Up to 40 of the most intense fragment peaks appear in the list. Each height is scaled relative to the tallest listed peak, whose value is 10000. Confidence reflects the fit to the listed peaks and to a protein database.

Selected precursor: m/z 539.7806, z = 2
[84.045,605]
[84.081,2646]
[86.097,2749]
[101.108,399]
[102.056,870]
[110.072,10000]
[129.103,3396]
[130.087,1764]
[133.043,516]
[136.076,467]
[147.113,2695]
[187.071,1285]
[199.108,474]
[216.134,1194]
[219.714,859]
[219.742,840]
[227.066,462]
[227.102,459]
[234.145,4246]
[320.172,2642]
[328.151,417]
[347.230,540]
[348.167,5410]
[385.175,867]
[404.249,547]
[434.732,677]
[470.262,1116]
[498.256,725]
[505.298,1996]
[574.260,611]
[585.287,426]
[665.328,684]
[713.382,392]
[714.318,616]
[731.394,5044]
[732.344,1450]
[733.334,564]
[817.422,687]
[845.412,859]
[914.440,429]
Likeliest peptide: (-17.03)-QVHPETGISK (prob. 99%)
Theoretical neutral mass: 1077.5455 Da
Error: +1.1 ppm
Measured neutral mass: 1077.547 Da
Order not fixed by the main ion series: Q1-V2, P4-E5
What each peak is:
147.113 y1
234.145 y2
347.230 y3
404.249 y4
505.298 y5
731.394 y7
434.732 y8(2+)
348.167 b3
574.260 b5
732.344 b7
845.412 b8
129.103 y1-H2O
130.087 y1-NH3
216.134 y2-H2O
713.382 y7-H2O
714.318 b7-H2O
914.440 b9-H2O
84.045 a1
320.172 a3
817.422 a8
199.108 int(PE-CO)
227.102 int(PE)
328.151 int(PET)
385.175 int(PETG)
498.256 int(PETGI)
585.287 int(PETGIS)
84.081 K-NH3 immonium
86.097 L/I immonium
101.108 K immonium
102.056 E immonium
110.072 H immonium

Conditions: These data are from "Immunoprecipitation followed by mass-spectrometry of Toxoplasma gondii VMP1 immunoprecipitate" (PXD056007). Source organism: Toxoplasma gondii RH. Experimental condition: strain: RH TIR1; material: tachyzoites grown in human foreskin fibroblasts; genotype: VMP1 auxin-inducible degron, HA-tagged; treatment: no auxin (IAA); time: 48 h post-infection; extract: anti-HA immunoprecipitate. Enzyme: trypsin. Instrument used: Q Exactive HF. Fragmentation used: HCD.